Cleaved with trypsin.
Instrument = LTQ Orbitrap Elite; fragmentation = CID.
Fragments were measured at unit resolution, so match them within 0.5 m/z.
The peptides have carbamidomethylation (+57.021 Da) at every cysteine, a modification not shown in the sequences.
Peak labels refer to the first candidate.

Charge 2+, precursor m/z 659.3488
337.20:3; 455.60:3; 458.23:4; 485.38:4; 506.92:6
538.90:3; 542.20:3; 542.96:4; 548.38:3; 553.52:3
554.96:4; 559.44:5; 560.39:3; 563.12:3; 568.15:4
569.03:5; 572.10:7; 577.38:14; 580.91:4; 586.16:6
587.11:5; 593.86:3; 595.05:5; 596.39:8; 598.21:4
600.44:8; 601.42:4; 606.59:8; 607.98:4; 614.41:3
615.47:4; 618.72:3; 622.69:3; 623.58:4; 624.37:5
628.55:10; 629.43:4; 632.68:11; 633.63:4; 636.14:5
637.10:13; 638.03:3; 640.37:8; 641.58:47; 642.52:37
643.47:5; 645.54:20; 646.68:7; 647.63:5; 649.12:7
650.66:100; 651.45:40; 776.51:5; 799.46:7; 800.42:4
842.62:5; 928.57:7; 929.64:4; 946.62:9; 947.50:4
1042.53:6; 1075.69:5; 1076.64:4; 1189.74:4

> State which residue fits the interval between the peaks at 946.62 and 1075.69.
Observed difference: 129.07. Matching residue: glutamate (E). Residue mass: 129.04.

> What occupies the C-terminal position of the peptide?
Residue: lysine (K).

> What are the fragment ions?
y8 946.62; y9 1075.69; y10 1189.74; b4 485.38; b5 600.44; b7 842.62; y4-H2O 458.23; y8-H2O 928.57; b10-H2O++ 577.38; parent-H2O++ 650.66; b5 isotope 601.42; y8 isotope 947.50; y9 isotope 1076.64

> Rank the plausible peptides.
KNEIDLESELK - almost certain, 98%

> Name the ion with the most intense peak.
m/z 650.66 is due to parent-H2O++, that is, the whole peptide after loss of water.

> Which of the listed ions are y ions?
y8, y9 and y10.